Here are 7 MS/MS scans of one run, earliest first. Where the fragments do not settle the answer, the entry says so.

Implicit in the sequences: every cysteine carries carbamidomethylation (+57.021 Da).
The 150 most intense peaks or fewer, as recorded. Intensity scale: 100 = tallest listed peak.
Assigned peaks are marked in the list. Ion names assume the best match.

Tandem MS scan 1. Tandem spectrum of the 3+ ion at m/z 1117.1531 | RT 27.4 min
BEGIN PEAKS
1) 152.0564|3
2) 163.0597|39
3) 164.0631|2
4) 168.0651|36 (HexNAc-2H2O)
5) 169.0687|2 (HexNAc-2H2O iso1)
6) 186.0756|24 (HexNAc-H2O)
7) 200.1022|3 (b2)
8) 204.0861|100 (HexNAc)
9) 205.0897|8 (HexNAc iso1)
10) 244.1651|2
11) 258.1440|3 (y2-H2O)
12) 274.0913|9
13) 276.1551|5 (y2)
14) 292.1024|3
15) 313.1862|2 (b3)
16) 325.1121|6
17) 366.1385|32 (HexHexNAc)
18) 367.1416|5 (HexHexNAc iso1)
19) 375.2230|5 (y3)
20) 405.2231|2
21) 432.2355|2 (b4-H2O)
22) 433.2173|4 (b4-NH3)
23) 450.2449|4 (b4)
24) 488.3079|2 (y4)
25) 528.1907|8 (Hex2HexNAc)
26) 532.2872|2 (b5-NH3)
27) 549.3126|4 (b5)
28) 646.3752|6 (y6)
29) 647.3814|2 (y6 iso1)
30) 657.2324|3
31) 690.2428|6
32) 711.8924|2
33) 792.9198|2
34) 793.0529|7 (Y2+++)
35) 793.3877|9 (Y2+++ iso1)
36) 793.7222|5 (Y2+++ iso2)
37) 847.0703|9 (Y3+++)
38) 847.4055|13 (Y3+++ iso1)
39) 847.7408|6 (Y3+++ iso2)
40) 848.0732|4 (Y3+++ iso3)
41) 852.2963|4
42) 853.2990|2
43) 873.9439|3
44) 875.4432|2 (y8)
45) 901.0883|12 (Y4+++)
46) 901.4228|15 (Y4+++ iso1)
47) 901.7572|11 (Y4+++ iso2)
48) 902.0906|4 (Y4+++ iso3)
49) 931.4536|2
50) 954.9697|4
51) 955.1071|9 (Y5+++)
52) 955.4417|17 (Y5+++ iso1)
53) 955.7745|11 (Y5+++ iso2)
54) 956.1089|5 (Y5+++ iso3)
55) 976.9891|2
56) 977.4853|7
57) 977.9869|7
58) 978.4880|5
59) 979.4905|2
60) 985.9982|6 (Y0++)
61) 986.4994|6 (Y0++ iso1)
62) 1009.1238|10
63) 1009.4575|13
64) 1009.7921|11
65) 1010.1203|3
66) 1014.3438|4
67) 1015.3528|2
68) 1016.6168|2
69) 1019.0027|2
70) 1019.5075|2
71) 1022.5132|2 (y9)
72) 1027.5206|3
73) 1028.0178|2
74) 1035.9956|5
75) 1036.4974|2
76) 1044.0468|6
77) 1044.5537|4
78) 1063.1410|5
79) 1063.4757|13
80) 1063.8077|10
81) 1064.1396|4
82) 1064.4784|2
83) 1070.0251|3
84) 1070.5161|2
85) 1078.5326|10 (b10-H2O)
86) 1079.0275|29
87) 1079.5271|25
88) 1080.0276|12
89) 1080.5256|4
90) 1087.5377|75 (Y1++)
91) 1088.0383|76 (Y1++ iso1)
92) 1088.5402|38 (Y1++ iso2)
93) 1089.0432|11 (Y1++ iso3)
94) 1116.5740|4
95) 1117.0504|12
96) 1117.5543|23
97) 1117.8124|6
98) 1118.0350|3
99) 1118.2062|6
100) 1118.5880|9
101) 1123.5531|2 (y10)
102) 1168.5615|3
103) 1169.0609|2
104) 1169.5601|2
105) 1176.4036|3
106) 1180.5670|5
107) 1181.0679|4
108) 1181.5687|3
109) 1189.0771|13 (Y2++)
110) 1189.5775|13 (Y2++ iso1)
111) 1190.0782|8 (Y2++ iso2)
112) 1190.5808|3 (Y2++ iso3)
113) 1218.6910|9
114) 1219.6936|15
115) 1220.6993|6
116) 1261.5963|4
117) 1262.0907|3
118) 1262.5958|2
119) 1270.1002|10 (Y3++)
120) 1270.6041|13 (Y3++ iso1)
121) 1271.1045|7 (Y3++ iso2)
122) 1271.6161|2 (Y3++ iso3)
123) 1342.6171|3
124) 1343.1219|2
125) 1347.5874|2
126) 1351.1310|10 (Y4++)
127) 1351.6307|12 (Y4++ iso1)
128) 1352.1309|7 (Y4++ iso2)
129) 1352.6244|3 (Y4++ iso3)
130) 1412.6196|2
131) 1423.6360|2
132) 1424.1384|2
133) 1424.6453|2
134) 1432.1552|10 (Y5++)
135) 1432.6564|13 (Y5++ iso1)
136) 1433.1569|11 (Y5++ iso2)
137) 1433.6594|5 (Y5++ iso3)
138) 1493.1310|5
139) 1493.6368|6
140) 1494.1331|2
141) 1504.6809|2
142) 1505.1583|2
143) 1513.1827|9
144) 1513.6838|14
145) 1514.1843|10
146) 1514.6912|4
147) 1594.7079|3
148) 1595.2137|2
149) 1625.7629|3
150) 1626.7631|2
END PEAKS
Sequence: QAIHVGNQTFNDGTIVEK, glycosylated (about 1378 Da of glycan, composition uncertain)
Reliability: fairly high
Alternative assignments: -

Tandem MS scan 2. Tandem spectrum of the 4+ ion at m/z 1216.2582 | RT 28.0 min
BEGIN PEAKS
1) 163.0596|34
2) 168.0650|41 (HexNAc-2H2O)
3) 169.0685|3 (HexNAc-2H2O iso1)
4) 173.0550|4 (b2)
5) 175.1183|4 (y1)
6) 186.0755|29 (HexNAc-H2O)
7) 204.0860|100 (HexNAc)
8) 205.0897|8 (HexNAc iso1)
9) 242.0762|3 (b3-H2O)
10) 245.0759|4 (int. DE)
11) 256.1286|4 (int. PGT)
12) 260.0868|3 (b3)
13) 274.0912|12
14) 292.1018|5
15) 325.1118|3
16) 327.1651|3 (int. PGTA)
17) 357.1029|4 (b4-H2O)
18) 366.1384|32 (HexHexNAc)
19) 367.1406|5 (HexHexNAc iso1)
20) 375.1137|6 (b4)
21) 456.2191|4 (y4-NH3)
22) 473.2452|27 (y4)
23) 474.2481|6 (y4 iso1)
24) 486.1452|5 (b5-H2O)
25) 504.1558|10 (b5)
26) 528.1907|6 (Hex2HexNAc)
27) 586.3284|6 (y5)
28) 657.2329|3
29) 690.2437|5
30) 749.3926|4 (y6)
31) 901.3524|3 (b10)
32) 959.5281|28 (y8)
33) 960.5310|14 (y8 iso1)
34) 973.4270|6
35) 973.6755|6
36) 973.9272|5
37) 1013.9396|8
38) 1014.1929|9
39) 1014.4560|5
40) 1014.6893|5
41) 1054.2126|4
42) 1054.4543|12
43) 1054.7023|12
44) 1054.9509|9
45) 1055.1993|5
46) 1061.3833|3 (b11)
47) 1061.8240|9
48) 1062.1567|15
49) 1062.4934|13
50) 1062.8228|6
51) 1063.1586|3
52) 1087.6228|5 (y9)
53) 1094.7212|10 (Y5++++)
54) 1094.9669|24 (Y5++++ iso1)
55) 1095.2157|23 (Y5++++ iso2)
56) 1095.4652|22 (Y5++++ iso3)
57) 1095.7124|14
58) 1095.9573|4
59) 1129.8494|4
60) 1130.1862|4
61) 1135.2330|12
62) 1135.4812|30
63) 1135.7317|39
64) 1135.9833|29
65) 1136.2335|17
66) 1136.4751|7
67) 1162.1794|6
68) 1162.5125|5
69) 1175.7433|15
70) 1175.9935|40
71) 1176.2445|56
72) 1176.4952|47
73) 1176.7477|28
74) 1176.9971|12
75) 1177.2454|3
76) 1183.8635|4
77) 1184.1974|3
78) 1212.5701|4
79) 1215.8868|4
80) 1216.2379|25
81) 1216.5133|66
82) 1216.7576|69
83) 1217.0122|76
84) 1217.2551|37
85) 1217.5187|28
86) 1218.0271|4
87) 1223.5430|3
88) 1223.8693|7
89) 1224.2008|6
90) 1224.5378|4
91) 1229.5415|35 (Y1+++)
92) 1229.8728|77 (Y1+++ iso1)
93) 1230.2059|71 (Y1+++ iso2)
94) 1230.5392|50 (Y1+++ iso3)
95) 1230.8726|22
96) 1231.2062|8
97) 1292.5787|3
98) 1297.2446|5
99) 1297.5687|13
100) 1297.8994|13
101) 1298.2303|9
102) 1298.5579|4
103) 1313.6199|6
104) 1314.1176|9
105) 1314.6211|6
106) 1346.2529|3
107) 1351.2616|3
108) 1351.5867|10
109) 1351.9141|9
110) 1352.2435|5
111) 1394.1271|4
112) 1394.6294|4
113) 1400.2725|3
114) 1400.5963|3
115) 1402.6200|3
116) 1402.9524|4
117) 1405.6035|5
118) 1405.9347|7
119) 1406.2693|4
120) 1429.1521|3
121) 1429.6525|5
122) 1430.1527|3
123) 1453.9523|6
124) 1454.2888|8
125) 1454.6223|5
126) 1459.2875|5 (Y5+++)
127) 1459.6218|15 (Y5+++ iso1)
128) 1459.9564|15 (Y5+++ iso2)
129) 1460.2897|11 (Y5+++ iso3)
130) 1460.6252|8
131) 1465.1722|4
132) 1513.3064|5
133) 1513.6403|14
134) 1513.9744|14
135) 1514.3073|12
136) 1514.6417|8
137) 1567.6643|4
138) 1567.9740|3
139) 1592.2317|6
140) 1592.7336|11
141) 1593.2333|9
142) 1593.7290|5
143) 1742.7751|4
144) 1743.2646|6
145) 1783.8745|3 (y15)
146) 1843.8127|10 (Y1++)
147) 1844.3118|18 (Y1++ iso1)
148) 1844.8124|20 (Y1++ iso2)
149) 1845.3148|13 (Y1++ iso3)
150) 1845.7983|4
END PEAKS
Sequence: DGSDEPGTAACPNGSFHCTNTGYKPLYIPSNR plus an N-glycan near 1378 Da; its composition is open
Reliability: fairly high
Alternative assignments: -

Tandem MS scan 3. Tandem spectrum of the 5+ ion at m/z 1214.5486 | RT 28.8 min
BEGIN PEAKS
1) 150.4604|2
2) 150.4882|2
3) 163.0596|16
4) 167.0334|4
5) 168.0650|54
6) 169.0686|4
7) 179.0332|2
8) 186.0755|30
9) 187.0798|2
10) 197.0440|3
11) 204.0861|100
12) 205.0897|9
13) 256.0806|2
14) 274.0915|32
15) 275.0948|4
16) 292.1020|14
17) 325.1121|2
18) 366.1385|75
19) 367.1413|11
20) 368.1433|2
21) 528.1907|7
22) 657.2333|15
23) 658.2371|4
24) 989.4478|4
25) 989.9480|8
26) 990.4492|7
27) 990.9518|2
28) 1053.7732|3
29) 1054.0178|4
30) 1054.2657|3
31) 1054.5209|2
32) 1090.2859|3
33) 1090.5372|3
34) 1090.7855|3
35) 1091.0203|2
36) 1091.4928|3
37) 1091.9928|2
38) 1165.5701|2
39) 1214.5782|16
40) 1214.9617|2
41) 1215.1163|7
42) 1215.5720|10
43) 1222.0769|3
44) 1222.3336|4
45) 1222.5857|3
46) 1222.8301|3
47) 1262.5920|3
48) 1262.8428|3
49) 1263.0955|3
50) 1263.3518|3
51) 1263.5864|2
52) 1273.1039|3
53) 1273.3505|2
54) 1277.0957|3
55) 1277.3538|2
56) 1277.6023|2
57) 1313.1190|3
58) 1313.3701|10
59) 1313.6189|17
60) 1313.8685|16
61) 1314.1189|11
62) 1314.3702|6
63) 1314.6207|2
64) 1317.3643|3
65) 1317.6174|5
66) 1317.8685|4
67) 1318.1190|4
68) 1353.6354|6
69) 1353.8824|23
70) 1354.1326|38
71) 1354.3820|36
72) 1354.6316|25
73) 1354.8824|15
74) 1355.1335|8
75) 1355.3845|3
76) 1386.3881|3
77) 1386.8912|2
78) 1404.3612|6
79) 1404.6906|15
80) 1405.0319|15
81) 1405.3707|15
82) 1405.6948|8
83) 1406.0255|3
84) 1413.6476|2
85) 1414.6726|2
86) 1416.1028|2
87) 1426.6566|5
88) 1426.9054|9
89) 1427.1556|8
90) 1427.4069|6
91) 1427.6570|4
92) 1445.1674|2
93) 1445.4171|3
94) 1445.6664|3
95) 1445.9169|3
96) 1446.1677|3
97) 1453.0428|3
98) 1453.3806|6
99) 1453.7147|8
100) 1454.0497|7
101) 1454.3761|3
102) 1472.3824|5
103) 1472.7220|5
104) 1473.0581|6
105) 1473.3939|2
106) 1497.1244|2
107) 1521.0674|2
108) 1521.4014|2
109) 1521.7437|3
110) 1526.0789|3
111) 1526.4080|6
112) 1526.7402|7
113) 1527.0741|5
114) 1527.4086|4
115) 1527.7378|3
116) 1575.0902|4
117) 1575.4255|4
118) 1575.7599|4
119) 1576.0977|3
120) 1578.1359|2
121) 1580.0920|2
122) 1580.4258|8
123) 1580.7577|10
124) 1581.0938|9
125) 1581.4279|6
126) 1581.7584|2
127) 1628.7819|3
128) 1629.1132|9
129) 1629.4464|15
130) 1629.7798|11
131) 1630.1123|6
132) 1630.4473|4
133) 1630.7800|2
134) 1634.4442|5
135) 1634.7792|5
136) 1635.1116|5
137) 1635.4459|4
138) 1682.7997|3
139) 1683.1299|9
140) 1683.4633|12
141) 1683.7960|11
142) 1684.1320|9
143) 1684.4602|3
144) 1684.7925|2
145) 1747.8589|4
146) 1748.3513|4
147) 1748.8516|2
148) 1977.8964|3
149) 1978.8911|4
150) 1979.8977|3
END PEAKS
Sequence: not identified

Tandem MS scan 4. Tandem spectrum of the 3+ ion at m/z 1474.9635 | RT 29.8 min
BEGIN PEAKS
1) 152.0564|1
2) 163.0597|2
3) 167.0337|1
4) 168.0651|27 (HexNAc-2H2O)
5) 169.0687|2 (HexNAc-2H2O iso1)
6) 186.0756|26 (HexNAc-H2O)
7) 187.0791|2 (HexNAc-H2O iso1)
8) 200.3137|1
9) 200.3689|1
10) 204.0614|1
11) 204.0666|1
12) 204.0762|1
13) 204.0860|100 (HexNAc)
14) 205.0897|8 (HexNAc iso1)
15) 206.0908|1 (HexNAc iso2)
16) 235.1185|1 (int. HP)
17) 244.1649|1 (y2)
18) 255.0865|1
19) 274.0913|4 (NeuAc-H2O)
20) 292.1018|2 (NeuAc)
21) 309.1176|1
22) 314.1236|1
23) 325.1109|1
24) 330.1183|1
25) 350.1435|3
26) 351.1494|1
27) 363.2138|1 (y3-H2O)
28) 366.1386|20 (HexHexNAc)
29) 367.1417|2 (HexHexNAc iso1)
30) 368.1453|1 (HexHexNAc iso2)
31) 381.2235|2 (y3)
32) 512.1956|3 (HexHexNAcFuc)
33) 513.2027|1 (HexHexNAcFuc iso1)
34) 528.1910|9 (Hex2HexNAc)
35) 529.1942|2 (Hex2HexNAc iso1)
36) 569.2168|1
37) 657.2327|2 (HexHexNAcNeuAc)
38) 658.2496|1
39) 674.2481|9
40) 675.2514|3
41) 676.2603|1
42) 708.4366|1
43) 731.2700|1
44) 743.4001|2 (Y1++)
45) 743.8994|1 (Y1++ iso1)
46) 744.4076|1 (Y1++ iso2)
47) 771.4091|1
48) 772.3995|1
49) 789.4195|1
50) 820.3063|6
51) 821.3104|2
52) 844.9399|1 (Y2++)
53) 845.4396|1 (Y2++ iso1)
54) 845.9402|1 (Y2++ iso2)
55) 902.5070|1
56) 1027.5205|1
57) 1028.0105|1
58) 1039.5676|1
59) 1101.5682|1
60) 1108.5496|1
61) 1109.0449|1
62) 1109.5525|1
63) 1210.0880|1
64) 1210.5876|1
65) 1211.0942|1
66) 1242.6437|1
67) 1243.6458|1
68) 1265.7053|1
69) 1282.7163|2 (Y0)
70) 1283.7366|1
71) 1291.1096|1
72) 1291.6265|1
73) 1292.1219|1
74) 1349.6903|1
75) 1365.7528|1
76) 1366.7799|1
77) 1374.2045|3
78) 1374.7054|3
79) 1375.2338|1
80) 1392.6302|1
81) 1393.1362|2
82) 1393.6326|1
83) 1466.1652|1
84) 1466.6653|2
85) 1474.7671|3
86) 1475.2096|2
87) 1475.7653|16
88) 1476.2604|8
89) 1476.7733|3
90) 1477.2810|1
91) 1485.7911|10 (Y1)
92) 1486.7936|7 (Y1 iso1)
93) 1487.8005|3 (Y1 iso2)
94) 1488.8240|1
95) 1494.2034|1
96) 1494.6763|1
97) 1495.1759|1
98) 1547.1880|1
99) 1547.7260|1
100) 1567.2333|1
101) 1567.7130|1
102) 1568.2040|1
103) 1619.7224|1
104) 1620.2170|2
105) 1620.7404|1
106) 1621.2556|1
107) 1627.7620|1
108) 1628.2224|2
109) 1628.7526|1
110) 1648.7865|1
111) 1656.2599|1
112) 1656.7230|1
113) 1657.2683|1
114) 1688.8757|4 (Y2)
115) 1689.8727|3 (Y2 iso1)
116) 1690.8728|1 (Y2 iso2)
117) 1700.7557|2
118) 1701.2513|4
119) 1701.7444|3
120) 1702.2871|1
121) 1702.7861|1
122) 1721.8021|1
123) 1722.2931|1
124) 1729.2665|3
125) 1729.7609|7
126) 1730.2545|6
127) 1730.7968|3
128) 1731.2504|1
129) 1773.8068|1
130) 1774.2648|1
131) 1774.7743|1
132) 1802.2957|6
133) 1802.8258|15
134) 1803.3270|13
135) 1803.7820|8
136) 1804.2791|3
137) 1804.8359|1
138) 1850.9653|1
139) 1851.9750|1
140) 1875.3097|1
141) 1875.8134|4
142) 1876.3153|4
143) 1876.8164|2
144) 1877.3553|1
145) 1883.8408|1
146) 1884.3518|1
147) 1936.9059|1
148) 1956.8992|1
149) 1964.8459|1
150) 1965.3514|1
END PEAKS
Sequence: AEFNITLIHPK, glycosylated (about 3139 Da of glycan, composition uncertain), taking the precursor as the M+1 isotope peak
Reliability: fairly high
Alternative assignments: -

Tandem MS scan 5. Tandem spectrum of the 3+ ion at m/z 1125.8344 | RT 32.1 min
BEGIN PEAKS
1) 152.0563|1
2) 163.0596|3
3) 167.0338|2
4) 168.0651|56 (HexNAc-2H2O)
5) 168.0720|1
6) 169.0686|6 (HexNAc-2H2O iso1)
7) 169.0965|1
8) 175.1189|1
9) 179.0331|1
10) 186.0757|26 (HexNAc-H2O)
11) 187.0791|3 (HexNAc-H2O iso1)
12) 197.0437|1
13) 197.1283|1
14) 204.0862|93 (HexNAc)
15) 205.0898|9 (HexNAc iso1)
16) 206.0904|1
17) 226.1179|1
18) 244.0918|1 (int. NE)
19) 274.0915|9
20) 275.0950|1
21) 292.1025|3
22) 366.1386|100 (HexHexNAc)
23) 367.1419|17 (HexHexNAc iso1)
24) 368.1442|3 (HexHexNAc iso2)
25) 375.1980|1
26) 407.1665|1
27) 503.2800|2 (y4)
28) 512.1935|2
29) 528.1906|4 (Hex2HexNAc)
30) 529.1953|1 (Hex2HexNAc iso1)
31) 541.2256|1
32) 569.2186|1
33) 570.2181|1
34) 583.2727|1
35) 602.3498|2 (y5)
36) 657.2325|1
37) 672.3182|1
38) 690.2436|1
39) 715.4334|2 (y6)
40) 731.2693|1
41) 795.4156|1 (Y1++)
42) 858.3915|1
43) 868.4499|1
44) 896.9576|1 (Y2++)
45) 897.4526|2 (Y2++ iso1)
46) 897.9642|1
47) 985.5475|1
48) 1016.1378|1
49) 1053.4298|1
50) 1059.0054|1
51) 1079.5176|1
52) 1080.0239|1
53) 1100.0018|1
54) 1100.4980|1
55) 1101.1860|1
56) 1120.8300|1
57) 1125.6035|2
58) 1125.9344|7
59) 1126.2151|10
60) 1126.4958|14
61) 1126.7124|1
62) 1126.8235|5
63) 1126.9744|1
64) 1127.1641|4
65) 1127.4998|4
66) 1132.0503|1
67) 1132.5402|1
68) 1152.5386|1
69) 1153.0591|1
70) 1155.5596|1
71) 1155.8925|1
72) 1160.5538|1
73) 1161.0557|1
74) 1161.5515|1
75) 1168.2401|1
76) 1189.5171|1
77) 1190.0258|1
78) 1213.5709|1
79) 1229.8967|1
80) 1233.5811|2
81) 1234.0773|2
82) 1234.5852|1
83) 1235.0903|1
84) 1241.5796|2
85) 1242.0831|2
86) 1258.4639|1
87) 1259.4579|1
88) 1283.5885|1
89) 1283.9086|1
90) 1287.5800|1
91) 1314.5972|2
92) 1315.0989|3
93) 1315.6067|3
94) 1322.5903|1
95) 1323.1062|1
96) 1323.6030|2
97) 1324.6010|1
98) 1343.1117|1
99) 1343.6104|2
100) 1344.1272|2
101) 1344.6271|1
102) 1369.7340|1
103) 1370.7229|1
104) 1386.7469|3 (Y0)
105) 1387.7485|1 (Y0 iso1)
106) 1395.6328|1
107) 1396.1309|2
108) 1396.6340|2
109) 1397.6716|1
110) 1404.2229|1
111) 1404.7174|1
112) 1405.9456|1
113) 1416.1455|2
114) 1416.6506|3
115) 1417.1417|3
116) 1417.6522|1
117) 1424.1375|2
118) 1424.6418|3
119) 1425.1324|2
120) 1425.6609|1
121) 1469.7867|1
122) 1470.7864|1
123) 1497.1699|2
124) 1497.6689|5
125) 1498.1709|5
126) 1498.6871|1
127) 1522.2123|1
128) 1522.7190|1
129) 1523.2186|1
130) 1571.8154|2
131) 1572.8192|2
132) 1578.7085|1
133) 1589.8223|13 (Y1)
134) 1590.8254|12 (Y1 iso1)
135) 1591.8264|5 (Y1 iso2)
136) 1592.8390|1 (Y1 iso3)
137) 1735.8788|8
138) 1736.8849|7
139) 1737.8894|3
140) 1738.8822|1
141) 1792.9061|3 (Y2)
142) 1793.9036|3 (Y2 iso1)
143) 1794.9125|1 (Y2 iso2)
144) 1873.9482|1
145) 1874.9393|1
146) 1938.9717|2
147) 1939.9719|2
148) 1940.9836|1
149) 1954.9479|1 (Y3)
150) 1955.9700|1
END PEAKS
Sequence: EVNDTLLVNELK, glycosylated (about 1988 Da of glycan, composition uncertain), taking the precursor as the M+1 isotope peak
Reliability: fairly high
Alternative assignments: -

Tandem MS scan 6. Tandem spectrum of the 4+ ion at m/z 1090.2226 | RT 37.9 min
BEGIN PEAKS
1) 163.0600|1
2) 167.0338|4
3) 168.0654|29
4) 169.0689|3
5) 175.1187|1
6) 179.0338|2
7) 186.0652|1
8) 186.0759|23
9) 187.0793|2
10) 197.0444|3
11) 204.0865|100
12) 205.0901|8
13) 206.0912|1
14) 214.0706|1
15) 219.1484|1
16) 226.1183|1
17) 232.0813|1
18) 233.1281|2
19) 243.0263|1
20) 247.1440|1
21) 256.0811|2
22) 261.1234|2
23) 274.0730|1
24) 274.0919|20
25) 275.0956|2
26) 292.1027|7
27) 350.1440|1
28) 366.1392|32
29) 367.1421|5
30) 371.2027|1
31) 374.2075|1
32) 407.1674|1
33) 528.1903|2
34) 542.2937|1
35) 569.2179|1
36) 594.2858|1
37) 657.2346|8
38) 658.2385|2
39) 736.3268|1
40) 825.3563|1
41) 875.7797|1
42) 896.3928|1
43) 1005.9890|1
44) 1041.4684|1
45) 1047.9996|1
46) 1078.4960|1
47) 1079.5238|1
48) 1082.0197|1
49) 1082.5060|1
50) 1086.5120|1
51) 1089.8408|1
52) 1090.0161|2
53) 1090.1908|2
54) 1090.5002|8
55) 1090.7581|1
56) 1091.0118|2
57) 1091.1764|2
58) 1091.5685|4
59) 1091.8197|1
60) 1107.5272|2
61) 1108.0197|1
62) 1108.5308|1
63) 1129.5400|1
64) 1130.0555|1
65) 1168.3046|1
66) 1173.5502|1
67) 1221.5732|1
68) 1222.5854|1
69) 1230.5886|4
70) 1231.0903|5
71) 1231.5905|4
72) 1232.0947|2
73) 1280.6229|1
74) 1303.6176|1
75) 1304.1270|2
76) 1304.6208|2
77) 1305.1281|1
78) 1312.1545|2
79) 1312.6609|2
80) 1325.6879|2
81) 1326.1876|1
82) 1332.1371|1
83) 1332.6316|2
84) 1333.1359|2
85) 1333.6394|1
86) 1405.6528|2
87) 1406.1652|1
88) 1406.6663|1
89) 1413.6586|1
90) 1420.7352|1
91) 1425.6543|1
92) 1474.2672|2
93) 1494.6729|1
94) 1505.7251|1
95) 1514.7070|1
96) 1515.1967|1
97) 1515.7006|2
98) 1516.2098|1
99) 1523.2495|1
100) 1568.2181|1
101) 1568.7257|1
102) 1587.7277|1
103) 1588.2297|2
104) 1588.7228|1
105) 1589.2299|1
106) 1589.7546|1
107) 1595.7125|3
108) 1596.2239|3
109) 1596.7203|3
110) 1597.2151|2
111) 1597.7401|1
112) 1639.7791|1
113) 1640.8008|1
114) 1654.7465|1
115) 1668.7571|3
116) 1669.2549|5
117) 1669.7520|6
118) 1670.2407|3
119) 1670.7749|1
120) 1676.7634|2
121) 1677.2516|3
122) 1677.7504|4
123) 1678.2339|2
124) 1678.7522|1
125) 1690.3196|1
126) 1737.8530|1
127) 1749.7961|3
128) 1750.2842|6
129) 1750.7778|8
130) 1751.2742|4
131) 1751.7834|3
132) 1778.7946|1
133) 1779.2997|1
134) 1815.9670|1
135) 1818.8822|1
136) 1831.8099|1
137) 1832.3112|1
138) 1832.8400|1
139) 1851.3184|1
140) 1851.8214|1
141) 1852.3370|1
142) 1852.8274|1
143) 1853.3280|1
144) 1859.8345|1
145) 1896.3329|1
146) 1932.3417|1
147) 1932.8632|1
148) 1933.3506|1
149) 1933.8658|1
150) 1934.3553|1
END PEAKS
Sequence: not identified

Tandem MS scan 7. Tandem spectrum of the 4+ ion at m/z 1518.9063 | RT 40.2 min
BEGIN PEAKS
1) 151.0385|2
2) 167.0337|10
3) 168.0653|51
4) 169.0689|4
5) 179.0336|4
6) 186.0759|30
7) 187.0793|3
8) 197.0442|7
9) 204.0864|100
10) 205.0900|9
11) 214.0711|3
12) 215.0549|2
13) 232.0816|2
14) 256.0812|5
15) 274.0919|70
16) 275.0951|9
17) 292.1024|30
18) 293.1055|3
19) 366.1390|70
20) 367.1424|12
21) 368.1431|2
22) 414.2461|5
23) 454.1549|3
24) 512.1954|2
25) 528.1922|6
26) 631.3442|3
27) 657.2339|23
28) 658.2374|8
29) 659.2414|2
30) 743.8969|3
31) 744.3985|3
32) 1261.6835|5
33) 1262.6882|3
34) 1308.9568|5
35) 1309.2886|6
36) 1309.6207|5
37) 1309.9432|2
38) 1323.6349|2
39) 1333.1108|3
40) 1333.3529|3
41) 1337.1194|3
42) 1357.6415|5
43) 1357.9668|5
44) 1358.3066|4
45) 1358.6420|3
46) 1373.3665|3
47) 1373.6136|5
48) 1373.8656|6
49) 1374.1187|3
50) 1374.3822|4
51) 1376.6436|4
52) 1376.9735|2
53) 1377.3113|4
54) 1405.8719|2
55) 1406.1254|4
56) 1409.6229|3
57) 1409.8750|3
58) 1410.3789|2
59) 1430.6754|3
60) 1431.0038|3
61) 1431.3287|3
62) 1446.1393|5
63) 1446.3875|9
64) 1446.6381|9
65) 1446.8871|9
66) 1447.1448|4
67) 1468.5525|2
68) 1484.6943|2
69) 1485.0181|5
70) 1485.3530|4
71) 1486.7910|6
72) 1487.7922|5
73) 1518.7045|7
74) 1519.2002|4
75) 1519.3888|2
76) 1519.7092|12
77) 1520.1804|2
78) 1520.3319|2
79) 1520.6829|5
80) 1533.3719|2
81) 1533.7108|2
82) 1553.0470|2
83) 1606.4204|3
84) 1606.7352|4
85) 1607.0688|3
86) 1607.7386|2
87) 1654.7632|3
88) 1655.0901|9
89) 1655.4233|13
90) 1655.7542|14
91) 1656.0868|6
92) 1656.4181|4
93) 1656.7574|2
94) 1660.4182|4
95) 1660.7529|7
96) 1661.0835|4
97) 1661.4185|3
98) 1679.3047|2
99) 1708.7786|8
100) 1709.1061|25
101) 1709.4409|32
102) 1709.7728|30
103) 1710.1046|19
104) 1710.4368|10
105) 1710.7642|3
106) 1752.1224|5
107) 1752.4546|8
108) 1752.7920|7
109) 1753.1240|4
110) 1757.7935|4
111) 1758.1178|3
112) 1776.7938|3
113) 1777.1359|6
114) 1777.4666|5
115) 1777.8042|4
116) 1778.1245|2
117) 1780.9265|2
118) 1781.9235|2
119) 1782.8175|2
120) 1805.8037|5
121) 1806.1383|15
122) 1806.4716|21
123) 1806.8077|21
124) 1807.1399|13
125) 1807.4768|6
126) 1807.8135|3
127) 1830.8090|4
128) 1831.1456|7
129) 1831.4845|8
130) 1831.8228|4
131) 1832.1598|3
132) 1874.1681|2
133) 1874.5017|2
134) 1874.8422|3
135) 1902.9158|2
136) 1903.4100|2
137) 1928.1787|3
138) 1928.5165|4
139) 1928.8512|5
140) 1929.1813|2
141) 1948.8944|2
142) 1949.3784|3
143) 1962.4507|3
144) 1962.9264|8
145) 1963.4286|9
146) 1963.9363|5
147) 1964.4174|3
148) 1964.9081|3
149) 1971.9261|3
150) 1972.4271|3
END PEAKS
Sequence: unknown

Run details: The protease here was trypsin. Fragmentation by HCD.